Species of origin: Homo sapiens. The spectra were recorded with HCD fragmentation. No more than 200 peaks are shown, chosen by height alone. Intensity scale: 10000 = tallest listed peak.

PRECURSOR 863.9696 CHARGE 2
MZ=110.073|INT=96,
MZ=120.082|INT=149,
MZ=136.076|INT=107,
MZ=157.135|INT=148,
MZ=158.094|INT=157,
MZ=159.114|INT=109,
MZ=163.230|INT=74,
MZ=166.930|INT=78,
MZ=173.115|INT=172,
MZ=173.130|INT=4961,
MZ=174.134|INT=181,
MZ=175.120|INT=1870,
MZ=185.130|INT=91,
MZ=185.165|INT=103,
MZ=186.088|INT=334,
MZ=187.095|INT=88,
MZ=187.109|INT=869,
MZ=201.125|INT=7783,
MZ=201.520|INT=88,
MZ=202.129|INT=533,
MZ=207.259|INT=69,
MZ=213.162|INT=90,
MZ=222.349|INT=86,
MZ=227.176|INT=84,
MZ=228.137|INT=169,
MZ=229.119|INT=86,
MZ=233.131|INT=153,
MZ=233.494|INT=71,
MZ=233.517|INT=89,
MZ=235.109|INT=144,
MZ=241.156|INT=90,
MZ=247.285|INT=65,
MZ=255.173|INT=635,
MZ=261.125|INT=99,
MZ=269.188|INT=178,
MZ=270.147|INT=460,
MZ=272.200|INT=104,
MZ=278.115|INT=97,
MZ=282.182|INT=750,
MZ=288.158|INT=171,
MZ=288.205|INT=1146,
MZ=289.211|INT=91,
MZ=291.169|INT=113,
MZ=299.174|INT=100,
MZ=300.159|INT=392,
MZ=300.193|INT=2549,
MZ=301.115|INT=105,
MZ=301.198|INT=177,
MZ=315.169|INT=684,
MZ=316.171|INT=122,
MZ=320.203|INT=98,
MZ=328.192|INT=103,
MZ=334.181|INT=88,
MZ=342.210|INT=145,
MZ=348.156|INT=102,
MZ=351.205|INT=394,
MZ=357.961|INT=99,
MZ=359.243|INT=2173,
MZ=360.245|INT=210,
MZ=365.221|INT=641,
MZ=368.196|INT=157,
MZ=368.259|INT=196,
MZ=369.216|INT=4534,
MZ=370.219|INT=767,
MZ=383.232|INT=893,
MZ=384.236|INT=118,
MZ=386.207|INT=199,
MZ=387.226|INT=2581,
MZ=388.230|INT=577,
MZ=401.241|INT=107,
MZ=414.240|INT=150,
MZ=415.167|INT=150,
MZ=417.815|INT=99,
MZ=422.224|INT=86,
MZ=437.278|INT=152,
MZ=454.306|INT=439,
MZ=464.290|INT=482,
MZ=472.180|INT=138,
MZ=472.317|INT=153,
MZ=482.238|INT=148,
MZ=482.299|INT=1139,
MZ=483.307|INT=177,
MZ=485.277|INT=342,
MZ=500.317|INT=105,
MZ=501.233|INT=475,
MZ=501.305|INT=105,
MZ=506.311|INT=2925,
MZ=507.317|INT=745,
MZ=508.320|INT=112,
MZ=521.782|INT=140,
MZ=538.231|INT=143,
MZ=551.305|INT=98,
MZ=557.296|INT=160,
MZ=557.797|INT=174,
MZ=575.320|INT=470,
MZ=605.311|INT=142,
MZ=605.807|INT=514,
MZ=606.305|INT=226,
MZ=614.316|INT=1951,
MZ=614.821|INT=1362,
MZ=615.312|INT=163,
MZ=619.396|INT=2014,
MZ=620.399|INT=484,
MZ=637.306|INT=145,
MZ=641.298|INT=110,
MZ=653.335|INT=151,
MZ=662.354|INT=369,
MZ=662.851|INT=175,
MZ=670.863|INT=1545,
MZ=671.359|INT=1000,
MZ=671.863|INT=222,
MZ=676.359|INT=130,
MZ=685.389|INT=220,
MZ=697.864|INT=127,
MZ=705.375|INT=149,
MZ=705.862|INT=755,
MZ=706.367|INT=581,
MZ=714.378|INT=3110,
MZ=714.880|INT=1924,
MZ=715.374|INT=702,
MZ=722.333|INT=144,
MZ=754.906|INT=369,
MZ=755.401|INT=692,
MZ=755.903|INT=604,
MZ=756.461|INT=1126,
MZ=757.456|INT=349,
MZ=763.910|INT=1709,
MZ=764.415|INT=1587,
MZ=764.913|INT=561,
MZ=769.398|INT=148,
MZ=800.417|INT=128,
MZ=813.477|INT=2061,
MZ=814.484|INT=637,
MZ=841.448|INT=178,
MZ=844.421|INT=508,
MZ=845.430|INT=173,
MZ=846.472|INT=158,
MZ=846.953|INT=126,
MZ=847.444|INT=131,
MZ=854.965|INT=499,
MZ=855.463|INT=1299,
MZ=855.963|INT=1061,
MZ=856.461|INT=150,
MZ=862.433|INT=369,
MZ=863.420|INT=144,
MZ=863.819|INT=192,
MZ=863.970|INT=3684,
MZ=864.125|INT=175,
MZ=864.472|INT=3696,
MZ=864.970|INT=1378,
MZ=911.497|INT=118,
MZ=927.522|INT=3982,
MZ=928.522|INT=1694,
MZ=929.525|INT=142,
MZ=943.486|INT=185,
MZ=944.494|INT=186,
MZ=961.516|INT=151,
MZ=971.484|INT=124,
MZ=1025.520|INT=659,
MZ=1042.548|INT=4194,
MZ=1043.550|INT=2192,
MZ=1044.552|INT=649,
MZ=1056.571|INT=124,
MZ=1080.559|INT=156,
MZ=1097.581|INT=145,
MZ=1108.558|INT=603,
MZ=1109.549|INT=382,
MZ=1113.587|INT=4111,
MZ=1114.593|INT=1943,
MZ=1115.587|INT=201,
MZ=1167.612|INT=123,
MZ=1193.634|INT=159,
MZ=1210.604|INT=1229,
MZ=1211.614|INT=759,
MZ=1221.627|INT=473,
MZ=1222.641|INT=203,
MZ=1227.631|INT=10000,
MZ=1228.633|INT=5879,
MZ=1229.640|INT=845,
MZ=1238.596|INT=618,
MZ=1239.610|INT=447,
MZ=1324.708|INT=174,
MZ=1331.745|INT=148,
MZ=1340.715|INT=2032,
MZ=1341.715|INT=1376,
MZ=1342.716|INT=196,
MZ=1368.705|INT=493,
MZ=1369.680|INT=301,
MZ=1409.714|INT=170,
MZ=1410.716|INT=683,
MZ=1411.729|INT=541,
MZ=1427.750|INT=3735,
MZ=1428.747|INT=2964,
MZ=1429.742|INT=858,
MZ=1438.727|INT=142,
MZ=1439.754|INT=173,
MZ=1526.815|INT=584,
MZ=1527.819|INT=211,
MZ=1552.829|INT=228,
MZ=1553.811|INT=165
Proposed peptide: SLVSINADNGHLFALR 99%
Error: +4.9 ppm
Order not shown by the fragments: S1-L2
Fragment ions: y11 = 1227.63; b2 = 201.13; y11 isotope = 1228.63; a2 = 173.13; b4-H2O = 369.22; y9 = 1042.55; y10 = 1113.59; y8 = 927.52; y13 = 1427.75; precursor^2 isotope = 864.47; precursor^2 = 863.97; y13^2 = 714.38; y13 isotope = 1428.75; y4 = 506.31; b4 = 387.23; b3 = 300.19; y9 isotope = 1043.55; y3 = 359.24; y7 = 813.48; y12 = 1340.72; y5 = 619.40; y11^2 = 614.32; y10 isotope = 1114.59; y13^2 isotope = 714.88; y1 = 175.12; y14^2 = 763.91; y8 isotope = 928.52; y14^2 isotope = 764.42; y12^2 = 670.86; precursor^2 2nd isotope = 864.97; y12 isotope = 1341.72; y11^2 isotope = 614.82; precursor-NH3^2 = 855.46; y11-NH3 = 1210.60; y2 = 288.21; b5-H2O = 482.30; y6 = 756.46; precursor-NH3^2 isotope = 855.96; y12^2 isotope = 671.36; int VS = 187.11; y13 2nd isotope = 1429.74; y11 2nd isotope = 1229.64; b4-H2O isotope = 370.22; y11-NH3 isotope = 1211.61; y13-NH3^2 = 705.86; b3-H2O = 282.18; y4 isotope = 507.32; y14-NH3^2 = 755.40; int SIN = 315.17; y13-NH3 = 1410.72; y9-NH3 = 1025.52; y9 2nd isotope = 1044.55; y7 isotope = 814.48; y14-NH3^2 isotope = 755.90; y14 = 1526.82; y13-NH3^2 isotope = 706.37; b4 isotope = 388.23; y14^2 2nd isotope = 764.91; y13-NH3 isotope = 1411.73; b2 isotope = 202.13; y11-NH3^2 = 605.81; precursor-H2O^2 = 854.97; b13 = 1368.71; y5 isotope = 620.40; b12 = 1221.63; y12-NH3^2 = 662.35; y14-H2O^2 = 754.91; int NA = 186.09; b15 = 1552.83; y11-NH3^2 isotope = 606.31; y12^2 2nd isotope = 671.86; b7 = 685.39; y14 isotope = 1527.82; y3 isotope = 360.25; b12 isotope = 1222.64; y10 2nd isotope = 1115.59; int SINA = 386.21; y12 2nd isotope = 1342.72; a10 isotope = 944.49; a10 = 943.49; a2 isotope = 174.13; b3 isotope = 301.20; y12-NH3^2 isotope = 662.85; y10^2 isotope = 557.80; int IN = 228.14; y10^2 = 557.30; a12 = 1193.63; y1-NH3 = 158.09; a5 = 472.32; precursor-NH3^2 2nd isotope = 856.46; int VSIN = 414.24; imm. F = 120.08; y13-H2O^2 = 705.38; int AL-CO = 157.14; y8 2nd isotope = 929.53; y11-H2O^2 = 605.31; y9^2 = 521.78; b8 = 800.42; b10 = 971.48; int SIN isotope = 316.17; y4 2nd isotope = 508.32; int VS-CO = 159.11; b5 = 500.32; int NAD = 301.12; a3 = 272.20; int LV-CO = 185.17; int INA = 299.17; imm. H = 110.07; y2 isotope = 289.21; int AL = 185.13; int LV = 213.16